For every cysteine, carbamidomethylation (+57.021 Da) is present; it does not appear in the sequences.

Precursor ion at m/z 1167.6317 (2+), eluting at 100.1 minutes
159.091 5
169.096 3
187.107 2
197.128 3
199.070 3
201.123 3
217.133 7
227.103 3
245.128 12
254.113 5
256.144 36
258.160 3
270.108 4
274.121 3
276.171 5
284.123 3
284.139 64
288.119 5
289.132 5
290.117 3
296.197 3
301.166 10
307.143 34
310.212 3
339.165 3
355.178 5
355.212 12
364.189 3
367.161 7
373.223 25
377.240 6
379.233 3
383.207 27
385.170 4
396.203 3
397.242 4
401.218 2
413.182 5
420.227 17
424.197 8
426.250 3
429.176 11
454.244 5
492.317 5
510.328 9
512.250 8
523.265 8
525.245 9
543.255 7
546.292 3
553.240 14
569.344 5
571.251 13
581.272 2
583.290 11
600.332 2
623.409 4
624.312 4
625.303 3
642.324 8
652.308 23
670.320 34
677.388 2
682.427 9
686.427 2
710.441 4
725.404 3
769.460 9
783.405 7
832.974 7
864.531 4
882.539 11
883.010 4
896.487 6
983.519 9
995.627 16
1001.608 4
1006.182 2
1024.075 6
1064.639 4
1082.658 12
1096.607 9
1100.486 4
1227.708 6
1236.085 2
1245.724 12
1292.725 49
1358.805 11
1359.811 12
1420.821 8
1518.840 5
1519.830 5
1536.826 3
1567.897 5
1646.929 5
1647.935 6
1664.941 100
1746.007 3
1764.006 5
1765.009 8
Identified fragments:
ion	m/z
b15+	1664.941
int(PW)	284.139
y11+	1292.725
int(PW-CO)	256.144
y2+	307.143
b6+	670.320
int(PWV)	383.207
int(PFK)	373.223
b6-H2O+	652.308
y3+	420.227
b5-H2O+	553.240
b5+	571.251
int(PF)	245.128
y4+	583.290
y8+	983.519
int(PFKPVL)	682.427
int(PVLSL)	510.328
y9+	1096.607
y15+ M+1	1765.009
y12+	1420.821
a6+	642.324
int(PF-CO)	217.133
a5+	543.255
b15++	832.974
y6+	783.405
b4-H2O+	367.161
y7+	896.487
b15-H2O+ M+1	1647.935
y17++	1024.075
int(APW)	355.178
imm W	159.091
int(APWV)	454.244
int(FK)	276.171
int(PFKPV)	569.344
y13+	1567.897
y15+	1764.006
y2-H2O+	289.132
b3+	288.119
b15-H2O+	1646.929
int(PVLSLL)	623.409
int(PVLS)	397.242
b3-H2O+	270.108
b4+	385.170
int(PVL)	310.212
y2-NH3+	290.117
int(VP)	197.128
int(LS)	201.123
int(AP)	169.096
int(LC)	274.121
b2-H2O+	199.070
y15-H2O+	1746.007
int(LSY)	364.189
Proposed sequence: ESAPWVPFKPVLSLLSYLCK
Conf.: almost certain
Molecular formula: C112H172N24O28S
Theoretical neutral mass: 2333.2494 Da
Precursor mass error: -0.2 ppm
Bonds covered: 15 of 19
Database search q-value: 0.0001
Organism: Drosophila melanogaster
Order not shown by the fragments: E1-A3, P10-V11, C19-K20

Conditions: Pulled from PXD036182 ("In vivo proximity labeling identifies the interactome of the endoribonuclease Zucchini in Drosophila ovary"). This one is from Drosophila melanogaster. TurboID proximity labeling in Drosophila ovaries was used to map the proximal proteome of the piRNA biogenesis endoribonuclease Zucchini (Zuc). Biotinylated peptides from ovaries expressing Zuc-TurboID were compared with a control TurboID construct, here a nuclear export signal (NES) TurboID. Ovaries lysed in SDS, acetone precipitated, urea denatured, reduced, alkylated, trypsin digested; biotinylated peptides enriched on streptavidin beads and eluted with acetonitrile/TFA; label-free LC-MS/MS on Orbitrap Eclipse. Sample conditions: material: ovary; genotype: transgenic Zucchini-TurboID; treatment: bait: Zucchini-TurboID; extract: streptavidin-enriched biotinylated peptides. For digestion, trypsin was used. The instrument in this experiment was Orbitrap Eclipse; ions were fragmented by HCD.